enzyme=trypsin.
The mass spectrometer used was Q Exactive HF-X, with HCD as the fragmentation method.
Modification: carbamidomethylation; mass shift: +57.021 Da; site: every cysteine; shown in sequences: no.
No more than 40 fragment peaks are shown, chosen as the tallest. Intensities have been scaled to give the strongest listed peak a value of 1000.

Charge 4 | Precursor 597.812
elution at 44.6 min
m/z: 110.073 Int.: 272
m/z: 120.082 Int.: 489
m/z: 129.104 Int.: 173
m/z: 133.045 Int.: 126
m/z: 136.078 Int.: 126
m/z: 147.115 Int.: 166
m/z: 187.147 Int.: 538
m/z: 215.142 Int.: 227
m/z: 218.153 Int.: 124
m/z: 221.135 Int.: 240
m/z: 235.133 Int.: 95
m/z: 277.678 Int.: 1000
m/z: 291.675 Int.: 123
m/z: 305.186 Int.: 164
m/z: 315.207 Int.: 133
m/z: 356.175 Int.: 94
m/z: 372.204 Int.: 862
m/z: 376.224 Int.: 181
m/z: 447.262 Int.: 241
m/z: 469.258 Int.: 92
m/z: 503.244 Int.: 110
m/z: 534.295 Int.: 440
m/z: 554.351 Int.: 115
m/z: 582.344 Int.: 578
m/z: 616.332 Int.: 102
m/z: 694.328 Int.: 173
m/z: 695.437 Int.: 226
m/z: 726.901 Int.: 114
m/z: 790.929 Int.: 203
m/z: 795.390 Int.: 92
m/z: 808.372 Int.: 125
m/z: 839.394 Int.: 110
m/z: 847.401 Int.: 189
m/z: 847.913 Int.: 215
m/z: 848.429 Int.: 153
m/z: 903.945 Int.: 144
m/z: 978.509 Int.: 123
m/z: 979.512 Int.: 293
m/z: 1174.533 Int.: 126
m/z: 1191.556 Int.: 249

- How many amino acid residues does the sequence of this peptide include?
  It has 22 residues.

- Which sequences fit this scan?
  TRNPIIFAFHPSAQNCSAASAK (secure, 99%)

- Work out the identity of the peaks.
  110.07 imm(H)
120.08 imm(F)
129.10 y1-H2O
133.05 imm(C(cam))
147.12 y1
218.15 y2
235.13 b4^2
291.68 b5^2
305.19 y3
356.18 int AFH
372.20 b3
376.22 y4
447.26 y5
469.26 b4
503.24 int FAFH
534.30 y6
554.35 a5
582.34 b5
694.33 y7
726.90 b13^2
790.93 b14^2
808.37 y8
847.40 y16^2
903.95 y17^2
1174.53 y12-NH3
1191.56 y12

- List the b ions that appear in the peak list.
  b3, b4, b5, b13 and b14.

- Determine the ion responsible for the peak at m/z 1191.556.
  Ion: y12. m/z: 1191.556. Corresponds to the last 12 residues (PSAQNCSAASAK), charge 1+.